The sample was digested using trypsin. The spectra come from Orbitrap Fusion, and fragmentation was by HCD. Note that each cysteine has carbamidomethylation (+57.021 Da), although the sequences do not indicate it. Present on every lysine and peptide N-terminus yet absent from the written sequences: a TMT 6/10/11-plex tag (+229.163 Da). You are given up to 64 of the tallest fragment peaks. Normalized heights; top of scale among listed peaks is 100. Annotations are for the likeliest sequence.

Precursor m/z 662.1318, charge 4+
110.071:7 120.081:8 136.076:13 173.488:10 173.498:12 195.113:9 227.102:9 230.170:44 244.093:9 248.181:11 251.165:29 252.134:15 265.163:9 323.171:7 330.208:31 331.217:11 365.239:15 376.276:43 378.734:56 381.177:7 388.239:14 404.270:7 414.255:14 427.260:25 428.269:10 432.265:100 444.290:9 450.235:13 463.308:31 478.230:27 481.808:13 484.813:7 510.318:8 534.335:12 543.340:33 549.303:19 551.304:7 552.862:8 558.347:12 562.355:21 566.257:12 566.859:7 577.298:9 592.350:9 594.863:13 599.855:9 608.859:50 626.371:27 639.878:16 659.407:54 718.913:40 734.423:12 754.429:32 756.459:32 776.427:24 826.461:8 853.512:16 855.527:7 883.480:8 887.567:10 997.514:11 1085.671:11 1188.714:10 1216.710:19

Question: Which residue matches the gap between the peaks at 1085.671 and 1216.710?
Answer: Here the gap is 131.039, a match for methionine (M) with its residue mass of 131.040.

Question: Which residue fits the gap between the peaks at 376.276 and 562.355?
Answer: The step is 186.079; tryptophan (W) has residue mass 186.079 and matches it.

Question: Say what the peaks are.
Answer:
  230.170 whole tag
  252.134 PPG internal
  330.208 y3++
  376.276 y1
  378.734 y4++
  381.177 PGPE internal
  427.260 y5++
  444.290 b4++
  478.230 PPGPE internal
  534.335 b6-H2O++
  543.340 b6++
  562.355 y2
  577.298 PPGPEV internal
  599.855 b7-H2O++
  608.859 b7++
  659.407 y3
  734.423 b10++
  756.459 y4
  853.512 y5
  887.567 b4
  1085.671 b6
  1188.714 a7
  1216.710 b7

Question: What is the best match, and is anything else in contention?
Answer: KAQTPTMPPGPEVPPPWK (prob. 0.99)